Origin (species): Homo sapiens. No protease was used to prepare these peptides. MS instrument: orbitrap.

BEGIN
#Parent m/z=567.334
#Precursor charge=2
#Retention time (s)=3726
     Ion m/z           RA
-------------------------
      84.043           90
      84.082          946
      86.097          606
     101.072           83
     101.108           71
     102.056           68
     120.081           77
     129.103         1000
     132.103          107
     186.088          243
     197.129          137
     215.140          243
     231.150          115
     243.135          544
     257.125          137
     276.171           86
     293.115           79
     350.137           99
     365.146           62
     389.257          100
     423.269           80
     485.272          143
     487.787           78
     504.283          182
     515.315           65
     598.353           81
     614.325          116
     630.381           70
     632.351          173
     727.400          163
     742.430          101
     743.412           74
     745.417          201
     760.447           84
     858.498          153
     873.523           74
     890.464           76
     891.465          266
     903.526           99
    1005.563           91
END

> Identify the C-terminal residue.
Leucine or isoleucine, i.e. L/I.

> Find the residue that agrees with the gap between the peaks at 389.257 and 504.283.
The residue mass of aspartate (D) is 115.027, which matches the gap of 115.026.

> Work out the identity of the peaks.
84.043 [E-H2O immonium] | 84.082 [K-NH3 immonium] | 86.097 [L/I immonium] | 101.072 [Q immonium] | 101.108 [a(1)] | 102.056 [E immonium] | 120.081 [F immonium] | 132.103 [y(1)] | 243.135 [y(2)-H2O] | 276.171 [b(2)] | 389.257 [b(3)] | 485.272 [internal-IDKQ] | 504.283 [b(4)] | 630.381 [y(5)] | 727.400 [y(6)-H2O] | 742.430 [b(6)-H2O] | 743.412 [b(6)-NH3] | 745.417 [y(6)] | 760.447 [b(6)] | 858.498 [y(7)] | 873.523 [b(7)] | 1005.563 [y(8)]

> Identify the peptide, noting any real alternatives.
KFIDKQLEL
Confidence: firm, 99%

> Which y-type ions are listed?
y1, y5, y6, y7 and y8.